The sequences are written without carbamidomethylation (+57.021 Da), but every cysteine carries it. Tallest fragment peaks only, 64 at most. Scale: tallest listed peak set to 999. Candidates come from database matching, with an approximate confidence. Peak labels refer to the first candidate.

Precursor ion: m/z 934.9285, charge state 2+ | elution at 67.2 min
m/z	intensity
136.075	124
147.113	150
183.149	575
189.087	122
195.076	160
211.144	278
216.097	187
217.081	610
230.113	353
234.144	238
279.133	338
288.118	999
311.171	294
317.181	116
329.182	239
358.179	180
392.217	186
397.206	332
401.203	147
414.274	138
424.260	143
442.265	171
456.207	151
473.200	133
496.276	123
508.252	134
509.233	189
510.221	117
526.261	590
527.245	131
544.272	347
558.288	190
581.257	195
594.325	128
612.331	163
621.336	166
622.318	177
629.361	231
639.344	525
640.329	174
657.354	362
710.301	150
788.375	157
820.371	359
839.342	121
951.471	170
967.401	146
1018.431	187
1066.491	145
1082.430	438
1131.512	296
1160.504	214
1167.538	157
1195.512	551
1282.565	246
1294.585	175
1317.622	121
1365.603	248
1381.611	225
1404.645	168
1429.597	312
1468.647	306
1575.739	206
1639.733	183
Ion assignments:
147.11: y1 +K
510.22: y4 +M[Oxidation]DT
581.26: y5 +A
710.30: y6 +E
839.34: y7 +E
967.40: y8 +Q
1082.43: y9 +D
1195.51: y10 +L
1294.59: y11 +V
1381.61: y12 +S
1468.65: y13 +S
217.08: b2 +SE
288.12: b3 +A
401.20: b4 +L
1018.43: y9-CH4SO
1131.51: y10-CH4SO
1317.62: y12-CH4SO
1404.65: y13-CH4SO
189.09: a2
Plausible peptides:
#1 SEALSSVLDQEEAM[Oxidation]DTK | 0.99
Error: +3.6 ppm | Bond coverage: 13 of 16 | Precursor neutral mass: 1867.842 Da

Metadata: Taxon: Mus musculus. HA-DOT1L co-immunoprecipitation from mouse ESCs, eluate run on 1D SDS-PAGE, gel band in-gel trypsin digested; nanoACQUITY UPLC C18 nanoLC coupled to Q Exactive Plus, HCD data-dependent MS/MS. Cleavage enzyme: trypsin. The experiment used Q Exactive Plus as its mass spectrometer.